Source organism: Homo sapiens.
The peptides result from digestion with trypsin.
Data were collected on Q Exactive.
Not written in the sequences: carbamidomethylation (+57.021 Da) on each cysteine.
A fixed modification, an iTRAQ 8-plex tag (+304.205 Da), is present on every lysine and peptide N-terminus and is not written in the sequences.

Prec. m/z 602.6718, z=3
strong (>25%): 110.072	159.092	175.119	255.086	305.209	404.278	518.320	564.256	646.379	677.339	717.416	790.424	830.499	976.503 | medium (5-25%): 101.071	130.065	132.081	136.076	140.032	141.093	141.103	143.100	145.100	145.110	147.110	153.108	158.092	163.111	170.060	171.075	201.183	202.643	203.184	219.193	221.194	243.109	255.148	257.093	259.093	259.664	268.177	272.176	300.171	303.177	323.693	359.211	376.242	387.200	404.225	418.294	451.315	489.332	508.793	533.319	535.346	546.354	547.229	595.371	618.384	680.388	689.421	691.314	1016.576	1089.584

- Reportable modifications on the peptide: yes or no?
  Modifications to report: none.

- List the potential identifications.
  1) VNQAIWLLCTGAR, very high

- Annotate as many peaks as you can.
  159.092 → immonium W
404.278 → b1
717.416 → b4
677.339 → y6
646.379 → b3
976.503 → y8
564.256 → y5
790.424 → y7
830.499 → b5
518.320 → b2
175.119 → y1
272.176 → internal IW-CO
404.225 → y4
300.171 → internal IW
689.421 → a4
243.109 → internal NQ
303.177 → y3
101.071 → immonium Q
158.092 → y1-NH3
1089.584 → y9
547.229 → y5-NH3
387.200 → y4-NH3
1016.576 → b6
618.384 → a3

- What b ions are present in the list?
  b1, b2, b3, b4, b5 and b6.

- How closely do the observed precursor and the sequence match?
  Calculated m/z 602.6714 implies an error of +0.6 ppm.